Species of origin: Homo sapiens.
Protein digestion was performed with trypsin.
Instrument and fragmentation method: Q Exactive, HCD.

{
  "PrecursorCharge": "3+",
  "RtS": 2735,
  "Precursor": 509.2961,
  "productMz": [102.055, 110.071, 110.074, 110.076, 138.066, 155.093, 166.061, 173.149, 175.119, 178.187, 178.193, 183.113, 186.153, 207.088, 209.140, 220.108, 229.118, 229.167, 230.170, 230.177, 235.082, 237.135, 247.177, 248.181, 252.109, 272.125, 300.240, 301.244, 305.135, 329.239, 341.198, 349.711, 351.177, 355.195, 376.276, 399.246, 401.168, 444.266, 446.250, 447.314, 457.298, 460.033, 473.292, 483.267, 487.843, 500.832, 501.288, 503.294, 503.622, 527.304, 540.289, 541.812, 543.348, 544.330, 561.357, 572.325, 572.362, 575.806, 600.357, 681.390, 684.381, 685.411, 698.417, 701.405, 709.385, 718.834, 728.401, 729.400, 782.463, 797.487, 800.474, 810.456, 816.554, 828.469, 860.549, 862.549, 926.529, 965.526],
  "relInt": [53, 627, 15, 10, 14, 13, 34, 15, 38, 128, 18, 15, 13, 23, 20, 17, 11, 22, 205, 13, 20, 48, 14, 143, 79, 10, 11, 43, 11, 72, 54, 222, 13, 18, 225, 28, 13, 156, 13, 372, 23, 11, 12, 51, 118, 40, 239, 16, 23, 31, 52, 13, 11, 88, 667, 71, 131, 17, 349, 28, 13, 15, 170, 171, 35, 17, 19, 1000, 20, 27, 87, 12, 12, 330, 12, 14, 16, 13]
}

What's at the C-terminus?
That is lysine (K).

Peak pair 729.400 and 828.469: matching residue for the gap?
Delta = 99.069; match: valine (V) (residue mass 99.068).

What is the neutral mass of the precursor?
From (m/z − 1.00728) × 3 we get 1524.866 Da.

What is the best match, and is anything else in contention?
1) [TMT6plex]-VDGVEVHNAK[TMT6plex] | almost certain, 99%

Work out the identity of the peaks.
102.055 = immonium E; 110.071 = immonium H; 209.140 = internal-VH-CO; 229.118 = internal-VE; 230.170 = cleaved tag; 237.135 = internal-VH; 252.109 = internal-HN; 272.125 = internal-DGV; 301.244 = a1; 329.239 = b1; 341.198 = y4-NH3²⁺; 349.711 = y4²⁺; 351.177 = internal-VHN; 376.276 = y1; 399.246 = y5²⁺; 401.168 = internal-DGVE; 444.266 = b2; 447.314 = y2; 473.292 = a3; 483.267 = b7²⁺; 501.288 = b3; 503.294 = precursor-H2O³⁺; 503.622 = precursor-NH3³⁺; 540.289 = b8²⁺; 541.812 = y8²⁺; 543.348 = y3-H2O; 544.330 = y3-NH3; 561.357 = y3; 572.362 = a4; 575.806 = b9²⁺; 600.357 = b4; 681.390 = y4-NH3; 698.417 = y4; 701.405 = a5; 729.400 = b5; 797.487 = y5; 800.474 = a6; 810.456 = b6-H2O; 828.469 = b6; 926.529 = y6; 965.526 = b7

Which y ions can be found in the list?
y1, y2, y3, y4, y5, y6 and y8.